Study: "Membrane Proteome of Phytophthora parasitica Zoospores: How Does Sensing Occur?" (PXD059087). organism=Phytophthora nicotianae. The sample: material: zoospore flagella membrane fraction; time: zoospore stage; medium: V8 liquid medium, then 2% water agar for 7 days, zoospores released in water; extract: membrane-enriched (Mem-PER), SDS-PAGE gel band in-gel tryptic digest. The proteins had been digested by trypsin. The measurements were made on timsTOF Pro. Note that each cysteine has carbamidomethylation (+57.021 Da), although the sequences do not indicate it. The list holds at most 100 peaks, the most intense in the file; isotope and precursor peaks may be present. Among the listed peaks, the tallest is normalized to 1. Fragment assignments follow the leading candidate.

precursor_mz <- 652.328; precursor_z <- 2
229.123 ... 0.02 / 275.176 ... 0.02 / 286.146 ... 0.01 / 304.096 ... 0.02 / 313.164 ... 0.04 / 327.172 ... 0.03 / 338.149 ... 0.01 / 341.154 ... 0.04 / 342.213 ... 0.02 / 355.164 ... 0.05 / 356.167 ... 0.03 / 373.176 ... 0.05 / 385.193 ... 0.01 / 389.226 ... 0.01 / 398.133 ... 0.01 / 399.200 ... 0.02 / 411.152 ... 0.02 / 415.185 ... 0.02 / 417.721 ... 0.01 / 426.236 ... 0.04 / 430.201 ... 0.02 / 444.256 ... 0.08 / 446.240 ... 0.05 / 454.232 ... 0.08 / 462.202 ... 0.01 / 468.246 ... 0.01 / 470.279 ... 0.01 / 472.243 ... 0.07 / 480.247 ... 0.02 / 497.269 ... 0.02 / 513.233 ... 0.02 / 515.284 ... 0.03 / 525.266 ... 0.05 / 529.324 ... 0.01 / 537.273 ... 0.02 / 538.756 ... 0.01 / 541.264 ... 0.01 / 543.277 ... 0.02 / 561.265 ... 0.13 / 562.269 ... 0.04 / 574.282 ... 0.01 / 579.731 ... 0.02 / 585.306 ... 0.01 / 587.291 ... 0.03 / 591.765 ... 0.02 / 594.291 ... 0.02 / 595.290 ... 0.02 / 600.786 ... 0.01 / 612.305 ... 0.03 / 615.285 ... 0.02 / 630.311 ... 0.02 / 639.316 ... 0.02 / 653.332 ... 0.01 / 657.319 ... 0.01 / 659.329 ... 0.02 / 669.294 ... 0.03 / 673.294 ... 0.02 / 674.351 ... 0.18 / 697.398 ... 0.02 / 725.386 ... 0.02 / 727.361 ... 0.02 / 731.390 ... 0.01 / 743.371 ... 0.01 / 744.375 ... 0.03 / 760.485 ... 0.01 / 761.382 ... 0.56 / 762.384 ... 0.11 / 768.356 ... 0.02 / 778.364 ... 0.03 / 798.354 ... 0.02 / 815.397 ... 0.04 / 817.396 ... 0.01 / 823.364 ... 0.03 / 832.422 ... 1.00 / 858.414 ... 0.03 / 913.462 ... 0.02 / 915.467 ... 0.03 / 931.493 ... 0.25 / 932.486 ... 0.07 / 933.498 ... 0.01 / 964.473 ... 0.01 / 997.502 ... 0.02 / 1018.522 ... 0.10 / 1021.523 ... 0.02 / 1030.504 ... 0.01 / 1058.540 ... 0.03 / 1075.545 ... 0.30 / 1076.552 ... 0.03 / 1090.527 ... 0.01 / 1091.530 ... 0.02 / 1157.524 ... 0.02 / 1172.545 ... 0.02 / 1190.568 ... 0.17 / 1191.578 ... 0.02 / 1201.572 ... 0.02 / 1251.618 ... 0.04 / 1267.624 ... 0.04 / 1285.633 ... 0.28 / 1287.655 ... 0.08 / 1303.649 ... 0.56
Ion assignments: 275.176 y_2 +QK, 446.240 y_4 +GN, 561.265 y_5 +D, 674.351 y_6 +L, 761.382 y_7 +S, 832.422 y_8 +A, 931.493 y_9 +V, 1018.522 y_10 +S, 1075.545 y_11 +G, 1190.568 y_12 +D, 229.123 b_2 +LD, 286.146 b_3 +G, 373.176 b_4 +S, 472.243 b_5 +V, 543.277 b_6 +A, 630.311 b_7 +S, 858.414 b_9 +LD, 657.319 y_6-NH3, 743.371 y_7-H2O, 815.397 y_8-NH3, 913.462 y_9-H2O, 1172.545 y_12-H2O, 355.164 b_4-H2O, 454.232 b_5-H2O, 525.266 b_6-H2O, 612.305 b_7-H2O, 725.386 b_8-H2O, 515.284 a_6, 1303.649 precursor, 562.269 y_5 13C, 762.384 y_7 13C, 1076.552 y_11 13C, 1191.578 y_12 13C
Proposed peptide: LDGSVASLDGNQK (confidence 99%)
Modifications: none
Chemical formula: C53H90N16O22
Explained intensity: 70%